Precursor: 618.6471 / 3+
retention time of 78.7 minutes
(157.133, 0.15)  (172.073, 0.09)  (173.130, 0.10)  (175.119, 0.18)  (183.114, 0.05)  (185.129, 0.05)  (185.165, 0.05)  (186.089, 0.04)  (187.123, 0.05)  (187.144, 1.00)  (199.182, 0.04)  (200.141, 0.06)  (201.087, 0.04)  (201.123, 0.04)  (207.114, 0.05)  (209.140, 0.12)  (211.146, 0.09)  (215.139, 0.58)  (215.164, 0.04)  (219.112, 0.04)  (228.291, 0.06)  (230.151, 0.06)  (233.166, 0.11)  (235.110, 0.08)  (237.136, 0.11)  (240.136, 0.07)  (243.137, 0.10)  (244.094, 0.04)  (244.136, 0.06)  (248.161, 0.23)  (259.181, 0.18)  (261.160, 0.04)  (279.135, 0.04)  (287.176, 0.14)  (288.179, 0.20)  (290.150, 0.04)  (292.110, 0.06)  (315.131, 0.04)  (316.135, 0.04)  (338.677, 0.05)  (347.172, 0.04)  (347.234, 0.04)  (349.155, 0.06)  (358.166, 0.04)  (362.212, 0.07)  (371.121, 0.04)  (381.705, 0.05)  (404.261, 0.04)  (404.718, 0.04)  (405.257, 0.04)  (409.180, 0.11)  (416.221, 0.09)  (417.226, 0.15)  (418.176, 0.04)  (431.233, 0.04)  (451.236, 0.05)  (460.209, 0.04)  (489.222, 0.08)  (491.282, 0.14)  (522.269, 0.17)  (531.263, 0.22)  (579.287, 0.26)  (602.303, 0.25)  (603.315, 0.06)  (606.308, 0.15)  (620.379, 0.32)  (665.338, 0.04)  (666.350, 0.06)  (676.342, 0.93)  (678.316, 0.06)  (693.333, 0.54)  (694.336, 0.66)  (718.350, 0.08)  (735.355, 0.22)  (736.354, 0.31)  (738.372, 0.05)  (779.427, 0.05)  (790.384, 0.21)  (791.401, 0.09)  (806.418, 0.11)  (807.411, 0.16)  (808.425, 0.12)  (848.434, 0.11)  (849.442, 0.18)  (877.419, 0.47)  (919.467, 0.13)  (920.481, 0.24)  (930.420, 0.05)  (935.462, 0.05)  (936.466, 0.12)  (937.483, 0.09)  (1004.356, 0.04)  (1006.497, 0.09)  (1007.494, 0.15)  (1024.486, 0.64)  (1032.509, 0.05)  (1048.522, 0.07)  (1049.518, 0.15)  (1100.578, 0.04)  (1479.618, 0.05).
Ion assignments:
693.33 b7
579.29 b6
248.16 y2
735.36 y7
522.27 b5
606.31 y6
491.28 y5
919.47 y9
209.14 a2
848.43 y8
237.14 b2
409.18 b4
806.42 b8
1006.50 b10
1048.52 y10
230.15 y2-H2O
451.24 y9-H2O^2+
935.46 b9
290.15 b6^2+
347.17 b7^2+
347.23 y3
665.34 a7
Shortlist:
1) HVGDLGNIEAIEDSGVTK | secure, 99%
Error: +1.5 ppm; Cleavages seen: 13 of 17; Order not shown by the fragments: H1-V2, G3-D4, S14-G15, T17-K18

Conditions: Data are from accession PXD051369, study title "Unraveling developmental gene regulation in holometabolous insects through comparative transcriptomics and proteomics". Biological source: Bombyx mori. Experimental condition: material: whole animal; time: egg, freshly laid (white); stage: egg. Digestion enzyme: trypsin. Spectra from Orbitrap Exploris 480, fragmentation method HCD.